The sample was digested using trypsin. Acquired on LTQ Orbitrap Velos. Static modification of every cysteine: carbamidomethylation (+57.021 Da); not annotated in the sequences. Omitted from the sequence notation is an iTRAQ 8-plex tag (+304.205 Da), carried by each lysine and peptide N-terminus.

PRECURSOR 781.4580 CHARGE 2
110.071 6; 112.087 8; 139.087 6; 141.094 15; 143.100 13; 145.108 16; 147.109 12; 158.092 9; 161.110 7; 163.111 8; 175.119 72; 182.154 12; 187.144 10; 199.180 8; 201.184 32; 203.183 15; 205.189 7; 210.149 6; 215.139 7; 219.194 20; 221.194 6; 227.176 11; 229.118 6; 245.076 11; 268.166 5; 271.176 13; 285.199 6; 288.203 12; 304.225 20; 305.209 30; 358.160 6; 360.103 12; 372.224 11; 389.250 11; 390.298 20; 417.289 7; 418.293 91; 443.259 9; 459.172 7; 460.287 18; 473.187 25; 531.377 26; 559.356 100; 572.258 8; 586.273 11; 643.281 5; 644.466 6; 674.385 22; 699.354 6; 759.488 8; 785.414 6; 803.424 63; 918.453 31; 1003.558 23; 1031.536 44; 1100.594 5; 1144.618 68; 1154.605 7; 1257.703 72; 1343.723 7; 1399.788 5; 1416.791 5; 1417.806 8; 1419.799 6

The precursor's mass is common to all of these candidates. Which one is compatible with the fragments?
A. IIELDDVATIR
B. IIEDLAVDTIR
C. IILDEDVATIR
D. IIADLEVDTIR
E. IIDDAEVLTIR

Option C.

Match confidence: almost certain, 99%
Annotated peaks: 175.119 is y1, 288.203 is y2, 389.250 is y3, 460.287 is y4, 559.356 is y5, 674.385 is y6, 803.424 is y7, 918.453 is y8, 1031.536 is y9, 1144.618 is y10, 418.293 is b1, 531.377 is b2, 644.466 is b3, 759.488 is b4, 1003.558 is b6, 158.092 is y1-NH3, 271.176 is y2-NH3, 372.224 is y3-NH3, 443.259 is y4-NH3, 785.414 is y7-H2O, 390.298 is a1, 187.144 is internal TI-CO, 199.180 is internal IL-CO, 215.139 is internal TI, 227.176 is internal IL, 229.118 is internal LD, 245.076 is internal DE, 358.160 is internal LDE, 360.103 is internal DED, 459.172 is internal DEDV, 473.187 is internal LDED, 112.087 is imm. R-NH3